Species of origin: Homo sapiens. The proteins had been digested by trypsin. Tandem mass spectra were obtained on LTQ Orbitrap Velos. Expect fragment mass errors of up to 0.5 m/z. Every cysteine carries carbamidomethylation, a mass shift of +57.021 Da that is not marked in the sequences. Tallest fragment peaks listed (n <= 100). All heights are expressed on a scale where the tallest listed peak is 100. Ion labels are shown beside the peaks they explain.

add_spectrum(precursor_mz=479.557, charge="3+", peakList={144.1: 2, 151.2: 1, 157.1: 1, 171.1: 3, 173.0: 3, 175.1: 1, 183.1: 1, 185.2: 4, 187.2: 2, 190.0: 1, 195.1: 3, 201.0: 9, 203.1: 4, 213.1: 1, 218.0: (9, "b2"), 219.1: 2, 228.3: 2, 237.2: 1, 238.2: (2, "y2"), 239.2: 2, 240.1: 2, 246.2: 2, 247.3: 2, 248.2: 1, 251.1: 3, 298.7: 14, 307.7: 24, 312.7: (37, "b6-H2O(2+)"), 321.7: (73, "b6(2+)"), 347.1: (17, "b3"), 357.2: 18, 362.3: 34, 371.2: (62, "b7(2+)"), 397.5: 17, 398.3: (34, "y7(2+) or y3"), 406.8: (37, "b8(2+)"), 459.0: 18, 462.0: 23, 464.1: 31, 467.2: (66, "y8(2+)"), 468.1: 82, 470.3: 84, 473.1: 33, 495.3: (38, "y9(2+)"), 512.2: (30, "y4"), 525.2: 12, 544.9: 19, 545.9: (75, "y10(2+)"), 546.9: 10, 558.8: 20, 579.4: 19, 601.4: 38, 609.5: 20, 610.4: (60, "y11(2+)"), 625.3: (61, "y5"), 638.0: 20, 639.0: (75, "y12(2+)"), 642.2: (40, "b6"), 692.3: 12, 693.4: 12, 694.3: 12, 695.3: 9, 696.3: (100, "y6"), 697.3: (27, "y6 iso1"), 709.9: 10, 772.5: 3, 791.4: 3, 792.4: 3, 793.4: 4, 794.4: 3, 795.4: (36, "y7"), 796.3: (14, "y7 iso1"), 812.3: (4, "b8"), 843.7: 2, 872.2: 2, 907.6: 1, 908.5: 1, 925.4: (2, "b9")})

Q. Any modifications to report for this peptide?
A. Yes. Modification entry: a SILAC label on K13.

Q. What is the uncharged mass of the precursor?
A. From (m/z − 1.00728) × 3 we get 1435.649 Da.

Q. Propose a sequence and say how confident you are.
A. CGETGHVAINCSK(+4) 99%

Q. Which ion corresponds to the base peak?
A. The peak at m/z 696.3 comes from y6, that is, the last 6 residues (AINCSK), charge 1+.

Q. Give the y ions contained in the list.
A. y2, y4, y5, y6, y7, y8, y9, y10, y11 and y12.

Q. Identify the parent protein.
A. CCHC-type zinc finger nucleic acid binding protein (CNBP, P62633), residues 140 to 152.

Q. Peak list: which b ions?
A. b2, b3, b6, b7, b8 and b9.